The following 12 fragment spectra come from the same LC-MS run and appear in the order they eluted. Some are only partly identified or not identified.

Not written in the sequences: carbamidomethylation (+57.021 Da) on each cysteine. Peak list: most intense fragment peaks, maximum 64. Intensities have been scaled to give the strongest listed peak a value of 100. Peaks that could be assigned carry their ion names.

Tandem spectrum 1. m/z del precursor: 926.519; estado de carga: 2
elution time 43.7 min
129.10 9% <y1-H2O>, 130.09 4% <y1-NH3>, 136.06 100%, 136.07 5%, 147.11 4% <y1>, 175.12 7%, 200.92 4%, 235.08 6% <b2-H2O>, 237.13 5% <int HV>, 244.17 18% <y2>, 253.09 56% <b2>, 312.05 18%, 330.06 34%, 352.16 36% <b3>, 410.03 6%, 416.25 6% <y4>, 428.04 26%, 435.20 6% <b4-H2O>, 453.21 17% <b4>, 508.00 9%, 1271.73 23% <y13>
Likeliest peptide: DHVTKPVVGYIAGVTAPK
How sure: highly likely
Alternative assignments: nothing close

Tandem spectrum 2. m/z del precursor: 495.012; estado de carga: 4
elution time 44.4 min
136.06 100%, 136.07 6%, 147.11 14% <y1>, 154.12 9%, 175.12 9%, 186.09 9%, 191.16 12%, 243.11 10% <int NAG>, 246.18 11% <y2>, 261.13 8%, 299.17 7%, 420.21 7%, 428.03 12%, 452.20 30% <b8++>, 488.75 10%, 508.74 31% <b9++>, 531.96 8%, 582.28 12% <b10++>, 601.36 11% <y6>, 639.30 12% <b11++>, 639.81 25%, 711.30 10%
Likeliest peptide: KPGM(+15.99)DRSDLFNVNAGIVK
How sure: highly likely
Alternative assignments: nothing close

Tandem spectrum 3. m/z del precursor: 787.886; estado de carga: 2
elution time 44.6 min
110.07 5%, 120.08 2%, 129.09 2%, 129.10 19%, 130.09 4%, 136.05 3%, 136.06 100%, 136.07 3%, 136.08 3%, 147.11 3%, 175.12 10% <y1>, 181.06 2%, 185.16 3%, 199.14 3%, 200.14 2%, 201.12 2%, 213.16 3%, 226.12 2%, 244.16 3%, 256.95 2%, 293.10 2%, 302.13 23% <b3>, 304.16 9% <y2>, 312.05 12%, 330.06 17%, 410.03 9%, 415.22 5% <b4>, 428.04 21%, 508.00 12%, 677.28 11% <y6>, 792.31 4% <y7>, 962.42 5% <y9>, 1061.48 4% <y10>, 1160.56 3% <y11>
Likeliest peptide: SDVIVVGIDGSNDER
How sure: almost certain
Alternative assignments: nothing close

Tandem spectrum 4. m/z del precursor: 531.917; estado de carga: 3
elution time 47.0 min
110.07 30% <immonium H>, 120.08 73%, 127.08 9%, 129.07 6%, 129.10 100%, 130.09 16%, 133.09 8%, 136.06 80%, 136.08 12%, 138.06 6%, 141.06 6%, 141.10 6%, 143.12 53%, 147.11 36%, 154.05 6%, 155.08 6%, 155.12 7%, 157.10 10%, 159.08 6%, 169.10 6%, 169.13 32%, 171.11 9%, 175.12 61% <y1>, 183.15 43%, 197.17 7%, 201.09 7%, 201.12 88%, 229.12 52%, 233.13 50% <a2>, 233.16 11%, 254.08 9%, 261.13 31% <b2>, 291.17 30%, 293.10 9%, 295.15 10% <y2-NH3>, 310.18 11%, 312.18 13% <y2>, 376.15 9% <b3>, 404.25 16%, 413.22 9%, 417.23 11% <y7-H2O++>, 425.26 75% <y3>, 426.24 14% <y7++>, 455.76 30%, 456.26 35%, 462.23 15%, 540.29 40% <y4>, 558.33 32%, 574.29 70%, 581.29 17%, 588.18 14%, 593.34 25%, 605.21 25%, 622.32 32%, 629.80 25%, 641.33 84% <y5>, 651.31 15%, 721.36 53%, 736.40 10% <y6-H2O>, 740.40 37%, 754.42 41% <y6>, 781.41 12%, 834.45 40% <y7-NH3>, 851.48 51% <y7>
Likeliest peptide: M(+15.99)IDS(+79.97)SLPLTDIHR
How sure: more likely than not
Alternative assignments: M(+15.99)IDSS(+79.97)LPLTDIHR, less likely

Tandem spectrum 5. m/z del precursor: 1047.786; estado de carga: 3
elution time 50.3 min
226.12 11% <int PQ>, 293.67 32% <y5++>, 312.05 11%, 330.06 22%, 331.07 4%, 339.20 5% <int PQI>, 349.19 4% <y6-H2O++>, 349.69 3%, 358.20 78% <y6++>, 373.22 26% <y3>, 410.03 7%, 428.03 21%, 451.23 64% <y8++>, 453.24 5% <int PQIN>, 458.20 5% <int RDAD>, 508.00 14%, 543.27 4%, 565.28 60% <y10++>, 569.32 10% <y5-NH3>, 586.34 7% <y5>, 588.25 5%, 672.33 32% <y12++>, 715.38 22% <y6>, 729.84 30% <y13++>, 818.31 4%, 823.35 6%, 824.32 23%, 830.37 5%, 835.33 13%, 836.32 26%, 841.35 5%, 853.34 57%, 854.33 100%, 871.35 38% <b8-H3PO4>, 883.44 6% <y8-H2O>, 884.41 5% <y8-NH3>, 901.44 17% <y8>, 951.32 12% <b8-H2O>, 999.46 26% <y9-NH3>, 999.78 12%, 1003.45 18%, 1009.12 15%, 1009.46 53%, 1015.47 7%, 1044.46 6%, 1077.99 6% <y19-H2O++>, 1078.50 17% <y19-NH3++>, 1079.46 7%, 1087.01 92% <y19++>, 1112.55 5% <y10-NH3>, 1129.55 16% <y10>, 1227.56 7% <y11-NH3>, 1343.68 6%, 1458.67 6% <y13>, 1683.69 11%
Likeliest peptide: QS(+79.97)SERDADPQINFDDVDLDADEGRPTR
How sure: about even
Alternative assignments: QSS(+79.97)ERDADPQINFDDVDLDADEGRPTR, about even

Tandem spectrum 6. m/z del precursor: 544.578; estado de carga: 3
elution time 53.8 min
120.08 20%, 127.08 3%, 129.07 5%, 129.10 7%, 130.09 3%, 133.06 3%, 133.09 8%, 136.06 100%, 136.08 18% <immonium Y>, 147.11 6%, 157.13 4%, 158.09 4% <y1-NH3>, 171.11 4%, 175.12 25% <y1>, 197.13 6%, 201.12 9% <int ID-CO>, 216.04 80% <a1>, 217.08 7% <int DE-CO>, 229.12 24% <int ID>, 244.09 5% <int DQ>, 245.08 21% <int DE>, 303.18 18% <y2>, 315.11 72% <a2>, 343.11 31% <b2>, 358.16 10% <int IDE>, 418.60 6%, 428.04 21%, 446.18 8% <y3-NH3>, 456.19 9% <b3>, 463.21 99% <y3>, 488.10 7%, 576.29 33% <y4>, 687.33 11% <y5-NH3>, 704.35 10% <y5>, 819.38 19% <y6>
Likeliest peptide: Y(+79.97)VIDELDQICQR
How sure: almost certain
Alternative assignments: nothing close

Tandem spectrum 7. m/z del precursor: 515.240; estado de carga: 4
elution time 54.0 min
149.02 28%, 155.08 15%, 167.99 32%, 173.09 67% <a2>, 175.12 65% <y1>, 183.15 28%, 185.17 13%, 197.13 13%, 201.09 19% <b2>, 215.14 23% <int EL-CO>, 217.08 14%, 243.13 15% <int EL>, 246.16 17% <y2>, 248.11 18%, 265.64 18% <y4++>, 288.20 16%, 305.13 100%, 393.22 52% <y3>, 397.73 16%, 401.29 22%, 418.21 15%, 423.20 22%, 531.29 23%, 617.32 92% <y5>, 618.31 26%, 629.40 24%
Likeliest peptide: AELEEY(+79.97)REELVSHFAR
How sure: highly likely
Alternative assignments: nothing close

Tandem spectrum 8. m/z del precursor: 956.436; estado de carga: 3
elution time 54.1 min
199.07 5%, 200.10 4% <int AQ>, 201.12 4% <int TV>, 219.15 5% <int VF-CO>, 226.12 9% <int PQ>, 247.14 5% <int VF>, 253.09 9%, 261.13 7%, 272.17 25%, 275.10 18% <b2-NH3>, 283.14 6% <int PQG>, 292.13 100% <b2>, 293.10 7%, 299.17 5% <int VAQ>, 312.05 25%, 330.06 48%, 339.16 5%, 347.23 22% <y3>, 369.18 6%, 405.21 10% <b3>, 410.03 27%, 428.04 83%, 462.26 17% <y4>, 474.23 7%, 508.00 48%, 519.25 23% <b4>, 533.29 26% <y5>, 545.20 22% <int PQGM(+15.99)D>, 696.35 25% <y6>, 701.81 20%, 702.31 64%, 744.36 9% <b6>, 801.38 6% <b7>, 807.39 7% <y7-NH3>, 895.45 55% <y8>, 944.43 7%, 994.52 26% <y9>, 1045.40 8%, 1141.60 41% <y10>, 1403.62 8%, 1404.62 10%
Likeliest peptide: YQLNPQGM(+15.99)DTSNM(+15.99)DVFVAQYADTVK
How sure: almost certain
Alternative assignments: nothing close

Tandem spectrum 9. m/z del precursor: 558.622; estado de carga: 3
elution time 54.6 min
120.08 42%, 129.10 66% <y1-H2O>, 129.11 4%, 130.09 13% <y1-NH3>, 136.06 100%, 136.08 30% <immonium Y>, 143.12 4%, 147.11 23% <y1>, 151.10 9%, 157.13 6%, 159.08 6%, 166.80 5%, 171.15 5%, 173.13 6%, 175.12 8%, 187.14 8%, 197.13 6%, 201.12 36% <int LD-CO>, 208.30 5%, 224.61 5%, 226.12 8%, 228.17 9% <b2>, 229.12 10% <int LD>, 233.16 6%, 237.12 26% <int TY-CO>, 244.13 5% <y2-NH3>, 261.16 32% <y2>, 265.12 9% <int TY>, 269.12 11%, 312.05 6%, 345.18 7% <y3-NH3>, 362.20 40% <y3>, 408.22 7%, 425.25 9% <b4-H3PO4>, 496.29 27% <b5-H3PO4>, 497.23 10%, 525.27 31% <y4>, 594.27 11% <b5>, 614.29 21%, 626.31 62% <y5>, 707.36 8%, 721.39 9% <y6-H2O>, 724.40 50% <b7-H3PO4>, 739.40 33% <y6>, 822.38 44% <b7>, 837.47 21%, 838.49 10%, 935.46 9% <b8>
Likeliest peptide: KVS(+79.97)QALDILTYTNK
How sure: almost certain
Alternative assignments: nothing close

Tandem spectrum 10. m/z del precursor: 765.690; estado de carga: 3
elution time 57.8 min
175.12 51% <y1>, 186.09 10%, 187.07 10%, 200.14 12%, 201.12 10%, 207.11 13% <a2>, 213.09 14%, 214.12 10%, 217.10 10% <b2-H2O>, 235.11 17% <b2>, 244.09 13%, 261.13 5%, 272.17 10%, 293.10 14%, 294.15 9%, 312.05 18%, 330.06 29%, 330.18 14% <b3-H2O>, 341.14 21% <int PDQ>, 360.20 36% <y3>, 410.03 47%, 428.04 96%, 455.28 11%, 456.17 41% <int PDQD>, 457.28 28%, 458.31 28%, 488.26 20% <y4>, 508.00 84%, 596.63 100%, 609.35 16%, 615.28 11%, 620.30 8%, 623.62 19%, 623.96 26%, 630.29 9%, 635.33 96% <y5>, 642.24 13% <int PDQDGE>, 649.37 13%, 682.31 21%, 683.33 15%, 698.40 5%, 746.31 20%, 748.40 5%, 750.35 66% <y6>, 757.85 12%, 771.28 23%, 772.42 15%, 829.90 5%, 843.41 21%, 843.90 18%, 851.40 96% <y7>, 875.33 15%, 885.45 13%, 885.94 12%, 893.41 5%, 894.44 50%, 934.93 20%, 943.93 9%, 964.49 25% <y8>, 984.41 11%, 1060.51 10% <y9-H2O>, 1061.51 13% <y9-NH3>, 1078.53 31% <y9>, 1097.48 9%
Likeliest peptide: FSLPDQDGEEVNLTDFQGQR
How sure: highly likely
Alternative assignments: nothing close

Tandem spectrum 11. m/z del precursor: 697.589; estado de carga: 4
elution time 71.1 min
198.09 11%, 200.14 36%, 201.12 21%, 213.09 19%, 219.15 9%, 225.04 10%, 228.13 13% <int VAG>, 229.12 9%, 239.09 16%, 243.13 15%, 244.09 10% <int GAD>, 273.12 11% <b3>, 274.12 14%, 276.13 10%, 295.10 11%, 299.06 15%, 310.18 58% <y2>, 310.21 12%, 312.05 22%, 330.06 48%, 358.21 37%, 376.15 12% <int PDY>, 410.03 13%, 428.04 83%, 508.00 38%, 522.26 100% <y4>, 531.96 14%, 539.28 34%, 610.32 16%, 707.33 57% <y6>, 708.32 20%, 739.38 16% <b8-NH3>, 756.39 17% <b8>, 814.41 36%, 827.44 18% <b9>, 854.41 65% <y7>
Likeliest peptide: ASNIGEIAAAGADM(+15.99)FVAGSAIFGQPDYK
How sure: highly likely
Alternative assignments: nothing close

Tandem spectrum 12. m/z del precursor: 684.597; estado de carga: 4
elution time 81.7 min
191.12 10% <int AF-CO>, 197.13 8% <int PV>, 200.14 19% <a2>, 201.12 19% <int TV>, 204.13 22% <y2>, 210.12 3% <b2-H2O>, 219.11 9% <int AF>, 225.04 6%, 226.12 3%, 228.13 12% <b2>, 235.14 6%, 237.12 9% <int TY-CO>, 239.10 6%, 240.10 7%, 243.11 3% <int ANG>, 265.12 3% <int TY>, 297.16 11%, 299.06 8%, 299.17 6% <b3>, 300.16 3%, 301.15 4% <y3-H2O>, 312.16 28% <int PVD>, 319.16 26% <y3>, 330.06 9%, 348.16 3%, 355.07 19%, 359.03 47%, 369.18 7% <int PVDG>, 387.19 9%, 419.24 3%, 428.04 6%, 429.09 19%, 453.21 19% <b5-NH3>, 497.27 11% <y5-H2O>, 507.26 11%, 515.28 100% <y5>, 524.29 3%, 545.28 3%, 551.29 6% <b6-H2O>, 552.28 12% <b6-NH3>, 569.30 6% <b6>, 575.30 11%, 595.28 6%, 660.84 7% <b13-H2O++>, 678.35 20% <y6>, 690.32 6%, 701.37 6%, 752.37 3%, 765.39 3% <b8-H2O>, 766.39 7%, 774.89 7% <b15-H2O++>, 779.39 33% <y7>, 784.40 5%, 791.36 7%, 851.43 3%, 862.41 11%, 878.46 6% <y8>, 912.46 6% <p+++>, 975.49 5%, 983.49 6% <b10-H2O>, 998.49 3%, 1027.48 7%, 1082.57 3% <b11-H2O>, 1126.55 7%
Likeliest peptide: QVANGVVDAFVHTVEQYVTYPVDGK
How sure: highly likely
Alternative assignments: nothing close

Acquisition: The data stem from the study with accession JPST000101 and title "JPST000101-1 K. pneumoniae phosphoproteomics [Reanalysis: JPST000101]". Species of origin: Klebsiella pneumoniae. Sample conditions: extract: phosphopeptide enrichment. The proteins underwent trypsin digestion. The instrument in this experiment was TripleTOF 5600.